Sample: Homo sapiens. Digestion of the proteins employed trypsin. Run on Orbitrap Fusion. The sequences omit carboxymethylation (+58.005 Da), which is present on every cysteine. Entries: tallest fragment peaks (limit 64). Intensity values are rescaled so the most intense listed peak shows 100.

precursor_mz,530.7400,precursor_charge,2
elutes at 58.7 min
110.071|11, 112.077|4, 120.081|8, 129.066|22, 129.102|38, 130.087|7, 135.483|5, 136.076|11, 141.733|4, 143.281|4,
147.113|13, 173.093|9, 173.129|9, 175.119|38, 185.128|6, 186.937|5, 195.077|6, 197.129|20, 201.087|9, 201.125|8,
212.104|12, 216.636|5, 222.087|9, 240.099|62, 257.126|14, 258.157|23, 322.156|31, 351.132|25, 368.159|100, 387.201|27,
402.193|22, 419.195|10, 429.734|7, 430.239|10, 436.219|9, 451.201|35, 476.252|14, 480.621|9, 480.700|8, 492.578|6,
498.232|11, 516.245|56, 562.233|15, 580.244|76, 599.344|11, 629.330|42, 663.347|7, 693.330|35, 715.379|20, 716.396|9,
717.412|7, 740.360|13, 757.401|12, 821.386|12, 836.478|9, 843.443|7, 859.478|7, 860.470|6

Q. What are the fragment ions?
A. y1 +R at 175.12, y2 +M(ox) at 322.16, y3 +E at 451.20, y4 +E at 580.24, y5 +L at 693.33, y6 +Q at 821.39, b2 +(pyro)-QQ at 240.10, b3 +Q at 368.16, y2-CH4SO at 258.16, y3-CH4SO at 387.20, y4-CH4SO at 516.25, y4-H2O at 562.23, y5-CH4SO at 629.33, y6-H2O^2 at 402.19, b2-H2O at 222.09, b3-NH3 at 351.13, a2 at 212.10, int. QQ at 257.13

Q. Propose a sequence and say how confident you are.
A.
- (pyro)-QQQLEEM(ox)R (0.99)

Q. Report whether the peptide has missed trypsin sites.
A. No.